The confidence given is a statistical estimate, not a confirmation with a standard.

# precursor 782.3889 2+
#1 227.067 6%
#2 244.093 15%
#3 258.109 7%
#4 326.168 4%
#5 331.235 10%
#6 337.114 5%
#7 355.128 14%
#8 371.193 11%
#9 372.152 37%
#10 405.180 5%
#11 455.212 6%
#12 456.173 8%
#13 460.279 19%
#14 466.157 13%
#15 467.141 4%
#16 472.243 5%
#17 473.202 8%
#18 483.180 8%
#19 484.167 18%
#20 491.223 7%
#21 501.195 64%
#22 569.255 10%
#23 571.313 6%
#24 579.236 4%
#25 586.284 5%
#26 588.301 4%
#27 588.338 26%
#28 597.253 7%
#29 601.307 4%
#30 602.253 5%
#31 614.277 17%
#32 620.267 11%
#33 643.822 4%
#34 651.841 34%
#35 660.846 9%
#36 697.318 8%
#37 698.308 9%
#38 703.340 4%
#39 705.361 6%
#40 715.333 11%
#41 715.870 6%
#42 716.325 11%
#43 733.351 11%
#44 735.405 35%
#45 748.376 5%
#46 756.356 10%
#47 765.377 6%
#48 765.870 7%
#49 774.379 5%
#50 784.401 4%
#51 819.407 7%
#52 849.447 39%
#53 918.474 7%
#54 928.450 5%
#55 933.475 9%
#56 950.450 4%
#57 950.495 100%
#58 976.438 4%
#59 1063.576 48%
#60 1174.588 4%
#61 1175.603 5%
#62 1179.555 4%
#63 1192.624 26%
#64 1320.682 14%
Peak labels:
  227.07 b2-17
  244.09 b2
  258.11 int QE
  331.24 y3
  355.13 b3-17
  371.19 int QEI
  372.15 b3
  405.18 int FQE
  460.28 y4
  472.24 int QEIT
  473.20 a4
  483.18 b4-18
  484.17 b4-17
  491.22 int TNFQ
  501.20 b4
  571.31 y5-17
  586.28 a5
  588.30 y10-17(2+)
  588.34 y5
  597.25 b5-17
  614.28 b5
  651.84 y11-18(2+)
  660.85 y11(2+)
  697.32 b6-18
  698.31 b6-17
  715.33 b6
  715.87 y12-18(2+)
  735.41 y6
  849.45 y7
  933.48 y8-17
  950.50 y8
  976.44 b8
  1063.58 y9
  1175.60 y10-17
  1192.62 y10
  1320.68 y11
Peptide: DQQEITNFQELAK (prob. 99%)
Modified residues: none
Formula: C67H106N18O25
Calculated mass: 1562.7577 Da
Cleavages seen: 9 of 12
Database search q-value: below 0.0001
Precursor neutral mass: 1562.763 Da
Residues the ladder does not order: D1-Q2, L11-K13
Further peaks fit a co-eluting peptide: DIGVTC(+57.02)VAFSGGQPR, 2+, precursor 782.38. Ions: y6 601.31, y7 748.38, y8 819.41, y11 1179.56

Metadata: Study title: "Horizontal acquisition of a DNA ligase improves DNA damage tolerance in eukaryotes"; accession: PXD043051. Sample origin: Adineta vaga. Recorded for this sample: material: whole animal soluble protein extract. The protein sample was treated with trypsin for digestion. The instrument used was timsTOF Pro.